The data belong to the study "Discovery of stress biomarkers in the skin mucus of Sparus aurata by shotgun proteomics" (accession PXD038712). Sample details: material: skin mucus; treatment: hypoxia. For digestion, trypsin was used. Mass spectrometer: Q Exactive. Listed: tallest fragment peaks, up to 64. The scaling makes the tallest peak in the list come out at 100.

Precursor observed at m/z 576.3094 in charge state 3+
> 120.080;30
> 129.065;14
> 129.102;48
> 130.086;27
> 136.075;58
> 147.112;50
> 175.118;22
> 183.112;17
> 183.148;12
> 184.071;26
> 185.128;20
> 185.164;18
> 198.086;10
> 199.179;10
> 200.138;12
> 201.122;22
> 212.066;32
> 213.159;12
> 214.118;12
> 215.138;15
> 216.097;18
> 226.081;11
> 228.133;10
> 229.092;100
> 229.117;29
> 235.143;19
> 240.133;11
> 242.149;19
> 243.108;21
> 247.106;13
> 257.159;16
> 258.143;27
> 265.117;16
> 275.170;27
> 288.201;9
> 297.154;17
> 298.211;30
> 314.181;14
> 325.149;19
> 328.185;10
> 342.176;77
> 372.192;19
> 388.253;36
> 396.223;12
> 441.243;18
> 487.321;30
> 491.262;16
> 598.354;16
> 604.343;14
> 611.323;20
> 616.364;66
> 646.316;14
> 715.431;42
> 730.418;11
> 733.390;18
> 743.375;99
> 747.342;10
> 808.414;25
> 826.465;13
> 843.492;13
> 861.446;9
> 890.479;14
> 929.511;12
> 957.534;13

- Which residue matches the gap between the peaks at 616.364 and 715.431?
  Gap of 99.067 observed, consistent with residue mass 99.068 for valine (V).

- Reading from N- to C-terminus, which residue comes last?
  Residue: lysine (K).

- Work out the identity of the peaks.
  b2 at 229.09, b3 at 342.18, y5 at 616.36, y1 at 147.11, y1-H2O at 129.10, y6 at 715.43, y3 at 388.25, b2-NH3 at 212.07, y4 at 487.32, internal-VE at 229.12, y1-NH3 at 130.09, y2-NH3 at 258.14, y2 at 275.17, internal-VE-CO at 201.12, internal-NQ at 243.11, internal-LQ at 242.15, b3-NH3 at 325.15, internal-LV-CO at 185.16, internal-NT at 216.10, b4 at 441.24, y5-H2O at 598.35, y2-H2O at 257.16, a3 at 314.18, y8 at 957.53, y7 at 843.49, y7-NH3 at 826.47, internal-VN at 214.12, internal-NL-CO at 200.14, internal-LV at 213.16, internal-NT-H2O at 198.09, internal-VEV at 328.19, internal-NL at 228.13

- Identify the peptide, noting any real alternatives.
  * NNLVNNTNQVEVLQK, 99%

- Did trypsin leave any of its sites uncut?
  Missed sites: 0.

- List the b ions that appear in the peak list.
  b2, b3 and b4.

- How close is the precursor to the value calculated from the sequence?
  Calc. m/z 576.3076, error +3.1 ppm.

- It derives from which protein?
  RNA helicase (DDX19B, A0A671WUS6), residues 81 to 95.